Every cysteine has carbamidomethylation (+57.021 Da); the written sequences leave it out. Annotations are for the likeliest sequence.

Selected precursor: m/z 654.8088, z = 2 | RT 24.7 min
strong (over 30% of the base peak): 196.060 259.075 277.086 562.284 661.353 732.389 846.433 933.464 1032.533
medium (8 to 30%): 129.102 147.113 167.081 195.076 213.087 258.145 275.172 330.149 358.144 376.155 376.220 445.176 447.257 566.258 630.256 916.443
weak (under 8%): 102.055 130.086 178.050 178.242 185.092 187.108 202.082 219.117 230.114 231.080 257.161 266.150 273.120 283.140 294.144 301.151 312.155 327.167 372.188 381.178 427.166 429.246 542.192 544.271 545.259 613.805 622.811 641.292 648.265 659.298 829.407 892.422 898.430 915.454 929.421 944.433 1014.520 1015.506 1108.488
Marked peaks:
a1	102.055
y1-H2O	129.102
y1-NH3	130.086
y1	147.113
internal VS	187.108
internal SN	202.082
b2-CH4SO	213.087
internal TQ	230.114
y2-H2O	257.161
y2-NH3	258.145
b2-H2O	259.075
internal SNA	273.120
y2	275.172
b2	277.086
internal VSN-H2O	283.140
internal VSN	301.151
b3-CH4SO	312.155
b3-H2O	358.144
internal VSNA	372.188
b3	376.155
y3	376.220
y4-H2O	429.246
b4-H2O	445.176
y4	447.257
y5-H2O	544.271
y5-NH3	545.259
y5	562.284
precursor-CH4SO²⁺	622.811
b6-H2O	630.256
b6	648.265
y6	661.353
y7	732.389
y8-NH3	829.407
y8	846.433
y9-H2O	915.454
y9-NH3	916.443
y9	933.464
y10-H2O	1014.520
y10-NH3	1015.506
y10	1032.533
Leading candidate: EM(+15.99)VSNAVDATQK
Certainty: 0.99
Also possible: none
Elemental formula: C52H89N15O22S | Theoretical neutral mass: 1307.6027 Da | Cleavages seen: 10 of 11 | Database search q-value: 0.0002 | Precursor neutral mass: 1307.603 Da

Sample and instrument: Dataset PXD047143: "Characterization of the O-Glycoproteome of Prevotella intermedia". The sample derives from Prevotella intermedia ATCC 25611 = DSM 20706. Recorded for this sample: strain: ATCC 25611. Peptides were generated by digestion with trypsin. Instrument used: Orbitrap Fusion Lumos. Fragmentation used: HCD.